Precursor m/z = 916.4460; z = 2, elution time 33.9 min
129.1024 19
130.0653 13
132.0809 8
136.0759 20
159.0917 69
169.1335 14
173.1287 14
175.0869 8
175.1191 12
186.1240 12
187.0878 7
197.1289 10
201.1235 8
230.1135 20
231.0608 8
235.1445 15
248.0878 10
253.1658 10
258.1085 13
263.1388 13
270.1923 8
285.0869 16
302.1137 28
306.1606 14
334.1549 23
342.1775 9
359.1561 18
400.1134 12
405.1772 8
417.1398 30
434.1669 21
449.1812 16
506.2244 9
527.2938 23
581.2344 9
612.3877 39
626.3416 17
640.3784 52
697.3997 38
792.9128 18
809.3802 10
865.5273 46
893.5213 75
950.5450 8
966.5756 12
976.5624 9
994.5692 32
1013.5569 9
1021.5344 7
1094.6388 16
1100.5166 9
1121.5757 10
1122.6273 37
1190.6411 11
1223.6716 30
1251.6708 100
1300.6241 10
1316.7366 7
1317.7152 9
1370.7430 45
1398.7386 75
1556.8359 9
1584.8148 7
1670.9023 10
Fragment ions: 248.0878 -> y2 +DN, 434.1669 -> y3 +W, 581.2344 -> y4 +F, 270.1923 -> b2 +LR, 527.2938 -> b4 +EQ, 640.3784 -> b5 +I, 697.3997 -> b6 +G, 893.5213 -> b8 +PV, 994.5692 -> b9 +T, 1122.6273 -> b10 +Q, 1251.6708 -> b11 +E, 626.3416 -> b11++, 1398.7386 -> b12 +F, 1584.8148 -> b13 +W, 792.9128 -> b13++, 231.0608 -> y2-NH3, 417.1398 -> y3-NH3, 253.1658 -> b2-NH3, 976.5624 -> b9-H2O, 612.3877 -> a5, 865.5273 -> a8, 966.5756 -> a9, 1094.6388 -> a10, 1223.6716 -> a11, 1370.7430 -> a12, 169.1335 -> int(PV-CO), 173.1287 -> int(VT-CO), 197.1289 -> int(PV), 201.1235 -> int(VT), 230.1135 -> int(TQ), 258.1085 -> int(EQ), 302.1137 -> int(WD), 306.1606 -> int(FW-CO), 334.1549 -> int(FW), 359.1561 -> int(TQE), 405.1772 -> int(QEF), 449.1812 -> int(FWD), 506.2244 -> int(TQEF), 159.0917 -> Imm-W
Peptide call: LREQIGPVTQEFWDN (highly likely)
Formula: C82H122N22O26
Calculated mass: 1830.8901 Da
Mass error: -6.9 ppm
Bonds covered: 10 of 14
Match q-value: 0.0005
Neutral mass: 1830.877 Da
Stretches of unproven order: L1-R2, E3-Q4, P7-V8, D14-N15

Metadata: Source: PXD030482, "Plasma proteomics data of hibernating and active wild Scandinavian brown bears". The biological source of the sample is Ursus arctos arctos. Conditions of this sample: material: blood plasma (EDTA); extract: 50K MWCO filter permeate. Peptides were produced with trypsin as the protease. For these measurements the instrument was Q Exactive HF and fragmentation was done by HCD.